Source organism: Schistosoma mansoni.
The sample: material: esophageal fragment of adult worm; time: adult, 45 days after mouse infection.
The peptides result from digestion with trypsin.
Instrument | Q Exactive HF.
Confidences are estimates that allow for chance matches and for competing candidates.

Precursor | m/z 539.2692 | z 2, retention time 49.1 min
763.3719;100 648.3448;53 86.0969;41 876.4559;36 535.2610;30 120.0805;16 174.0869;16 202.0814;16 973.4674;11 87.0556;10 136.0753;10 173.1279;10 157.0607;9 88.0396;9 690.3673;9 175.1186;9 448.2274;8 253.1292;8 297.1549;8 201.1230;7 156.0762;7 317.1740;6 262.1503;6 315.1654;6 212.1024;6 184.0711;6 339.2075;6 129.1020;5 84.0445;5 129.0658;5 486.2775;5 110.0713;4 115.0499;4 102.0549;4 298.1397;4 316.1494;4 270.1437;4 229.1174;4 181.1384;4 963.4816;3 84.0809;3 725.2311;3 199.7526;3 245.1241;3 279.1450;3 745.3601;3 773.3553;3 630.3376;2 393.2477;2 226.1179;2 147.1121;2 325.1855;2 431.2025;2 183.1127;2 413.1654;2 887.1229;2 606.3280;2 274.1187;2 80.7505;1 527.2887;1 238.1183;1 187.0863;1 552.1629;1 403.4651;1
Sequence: NSIDLSWSR [0.99]
Molecular formula: C46H72N14O16; Intensity explained: 71%; Bonds covered: 8 of 8; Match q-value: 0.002; Residues whose order the peaks leave open: none
Peak annotations: L/I immonium = 86.0969; a1 = 87.0556; D immonium = 88.0396; internal-SI-CO = 173.1279; a2 = 174.0869; y1 = 175.1186; internal-SI-H2O = 183.1127; b2-H2O = 184.0711; internal-SI = 201.1230; b2 = 202.0814; internal-ID = 229.1174; y2-NH3 = 245.1241; y2 = 262.1503; internal-SW = 274.1187; b3-H2O = 297.1549; b3-NH3 = 298.1397; b3 = 315.1654; internal-SID = 316.1494; b4-NH3 = 413.1654; y3-NH3 = 431.2025; y3 = 448.2274; y4 = 535.2610; y5-H2O = 630.3376; y5 = 648.3448; y6-H2O = 745.3601; y6 = 763.3719; y7 = 876.4559; y8 = 963.4816